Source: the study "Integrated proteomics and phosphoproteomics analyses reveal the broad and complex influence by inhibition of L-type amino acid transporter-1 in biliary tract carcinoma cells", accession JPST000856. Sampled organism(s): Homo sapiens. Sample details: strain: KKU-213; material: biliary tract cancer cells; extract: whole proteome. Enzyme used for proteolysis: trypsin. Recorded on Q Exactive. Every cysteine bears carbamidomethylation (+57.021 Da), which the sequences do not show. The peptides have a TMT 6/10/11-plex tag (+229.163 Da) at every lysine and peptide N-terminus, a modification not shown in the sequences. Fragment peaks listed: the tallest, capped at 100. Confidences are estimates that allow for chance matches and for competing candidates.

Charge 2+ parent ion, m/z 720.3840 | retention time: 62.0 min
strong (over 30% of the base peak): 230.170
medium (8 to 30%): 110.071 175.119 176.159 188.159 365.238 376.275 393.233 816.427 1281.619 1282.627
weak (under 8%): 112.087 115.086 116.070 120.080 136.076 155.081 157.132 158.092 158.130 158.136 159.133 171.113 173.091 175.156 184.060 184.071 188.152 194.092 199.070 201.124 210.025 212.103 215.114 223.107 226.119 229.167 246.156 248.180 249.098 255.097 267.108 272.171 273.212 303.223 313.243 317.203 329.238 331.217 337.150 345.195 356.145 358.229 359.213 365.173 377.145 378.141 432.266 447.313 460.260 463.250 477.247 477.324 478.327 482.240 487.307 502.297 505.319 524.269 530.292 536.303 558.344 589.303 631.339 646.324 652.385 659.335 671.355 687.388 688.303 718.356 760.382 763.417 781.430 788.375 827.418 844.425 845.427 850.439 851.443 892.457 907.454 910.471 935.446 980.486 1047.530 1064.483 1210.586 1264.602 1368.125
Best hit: YHEEFEK
ID confidence: near certain, 99%
Modifications: only the fixed ones; Precursor mass error: +2.5 ppm; Matched intensity: 51%; Taxon: Homo sapiens
Marked peaks: immonium H 110.071, immonium F 120.080, immonium Y 136.076, tag ion 230.170, a1 365.238, y1 376.275, b1 393.233, y2-H2O 487.307, a2 502.297, y2 505.319, y6++ 524.269, b2 530.292, a3 631.339, y3 652.385, b3 659.335, a4 760.382, y4-H2O 763.417, y4 781.430, b4 788.375, y5-H2O 892.457, a5 907.454, y5 910.471, b5 935.446, y6 1047.530, b6 1064.483